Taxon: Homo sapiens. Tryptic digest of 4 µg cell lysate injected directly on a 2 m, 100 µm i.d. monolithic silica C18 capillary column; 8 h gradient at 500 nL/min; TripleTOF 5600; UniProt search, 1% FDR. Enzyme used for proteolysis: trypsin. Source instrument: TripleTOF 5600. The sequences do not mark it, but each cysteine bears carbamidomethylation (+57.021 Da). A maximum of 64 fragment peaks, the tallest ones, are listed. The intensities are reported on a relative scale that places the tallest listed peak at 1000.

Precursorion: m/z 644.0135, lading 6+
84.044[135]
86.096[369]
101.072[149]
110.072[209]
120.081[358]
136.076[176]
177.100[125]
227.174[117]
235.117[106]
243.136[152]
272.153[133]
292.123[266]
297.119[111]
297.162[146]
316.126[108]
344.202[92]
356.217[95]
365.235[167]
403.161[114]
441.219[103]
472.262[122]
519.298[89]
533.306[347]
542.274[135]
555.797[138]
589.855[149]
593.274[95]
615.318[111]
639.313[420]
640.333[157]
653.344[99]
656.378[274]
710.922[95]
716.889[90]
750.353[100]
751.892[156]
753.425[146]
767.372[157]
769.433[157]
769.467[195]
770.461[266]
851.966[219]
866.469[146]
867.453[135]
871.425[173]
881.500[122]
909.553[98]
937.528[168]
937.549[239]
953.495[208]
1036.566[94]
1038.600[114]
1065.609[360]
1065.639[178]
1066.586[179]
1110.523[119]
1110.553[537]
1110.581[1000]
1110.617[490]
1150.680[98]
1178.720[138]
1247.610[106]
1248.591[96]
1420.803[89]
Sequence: LASLRDLPAQLLELYQQGFSLAALHPFVQPTHER [very likely]
Modified residues: none; Molecular formula: C177H276N48O49; Precursor mass error: -5.4 ppm; Backbone bonds with an ion: 14 of 33; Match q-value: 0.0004; From protein: Raftlin (RFTN1, Q14699); Protein positions: 59-92; Organism: Homo sapiens; Order not fixed by the main ion series: L1-D6, P8-A9, L12-E13, L14-F19, S20-L21, A22-L24, P26-V28, H32-R34
Fragment matches: 84.04 (imm E-18) | 86.10 (imm L/I) | 101.07 (imm Q) | 110.07 (imm H) | 120.08 (imm F) | 136.08 (imm Y) | 227.17 (int LL) | 243.14 (int LE) | 356.22 (int LLE) | 441.22 (y3) | 533.31 (b10(2+)) | 542.27 (y4) | 555.80 (y9(2+)) | 589.86 (b11(2+)) | 615.32 (y10-18(2+)) | 639.31 (y5) | 656.38 (b6) | 710.92 (b13(2+)) | 750.35 (y6-17) | 751.89 (y13(2+)) | 767.37 (y6) | 769.47 (b7) | 851.97 (y15(2+)) | 909.55 (a9) | 937.55 (b9) | 1065.61 (b10) | 1110.58 (y9) | 1247.61 (y10) | 1420.80 (b13)